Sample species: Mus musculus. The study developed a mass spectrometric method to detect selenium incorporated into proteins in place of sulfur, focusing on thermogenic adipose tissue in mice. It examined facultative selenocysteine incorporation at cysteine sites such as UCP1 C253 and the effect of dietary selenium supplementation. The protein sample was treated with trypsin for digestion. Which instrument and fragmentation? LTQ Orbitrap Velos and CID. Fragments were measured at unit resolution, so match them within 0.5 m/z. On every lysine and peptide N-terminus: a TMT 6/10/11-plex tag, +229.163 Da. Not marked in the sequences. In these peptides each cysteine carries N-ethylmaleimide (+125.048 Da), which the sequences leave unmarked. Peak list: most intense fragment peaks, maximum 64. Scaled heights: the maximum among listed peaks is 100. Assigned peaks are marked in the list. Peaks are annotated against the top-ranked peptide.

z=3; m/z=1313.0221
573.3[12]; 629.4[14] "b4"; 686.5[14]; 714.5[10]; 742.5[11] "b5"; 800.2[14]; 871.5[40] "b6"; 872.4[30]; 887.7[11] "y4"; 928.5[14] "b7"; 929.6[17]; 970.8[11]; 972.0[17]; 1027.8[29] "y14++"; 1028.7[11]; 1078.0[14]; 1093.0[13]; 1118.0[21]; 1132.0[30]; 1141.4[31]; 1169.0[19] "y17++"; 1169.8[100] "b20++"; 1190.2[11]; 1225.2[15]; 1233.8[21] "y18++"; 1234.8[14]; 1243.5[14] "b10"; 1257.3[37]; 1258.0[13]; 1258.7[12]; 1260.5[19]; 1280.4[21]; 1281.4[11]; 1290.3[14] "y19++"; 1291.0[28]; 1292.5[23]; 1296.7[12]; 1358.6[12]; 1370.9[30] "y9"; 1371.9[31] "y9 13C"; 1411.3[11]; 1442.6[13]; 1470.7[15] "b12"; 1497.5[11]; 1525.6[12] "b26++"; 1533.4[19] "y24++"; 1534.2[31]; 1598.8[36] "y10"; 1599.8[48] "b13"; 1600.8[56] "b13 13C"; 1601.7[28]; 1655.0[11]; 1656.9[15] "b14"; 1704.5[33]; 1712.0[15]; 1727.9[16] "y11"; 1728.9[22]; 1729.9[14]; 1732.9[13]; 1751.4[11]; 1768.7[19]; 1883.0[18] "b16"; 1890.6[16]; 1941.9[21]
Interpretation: GDINIEGPSMNIEGPELNVECPEGSLKGPK isolated at M+1
Est. probability: 0.65
Not ruled out: GDINIEGPSMN(+0.98)IEGPELNVECPEGSLKGPK (confidence 0.05); GDINIEGPSMNIEGPELN(+0.98)VECPEGSLKGPK (confidence 0.05); another sequence or form (confidence 0.25)
Neutral mass: 3936.044 Da (M+1 peak)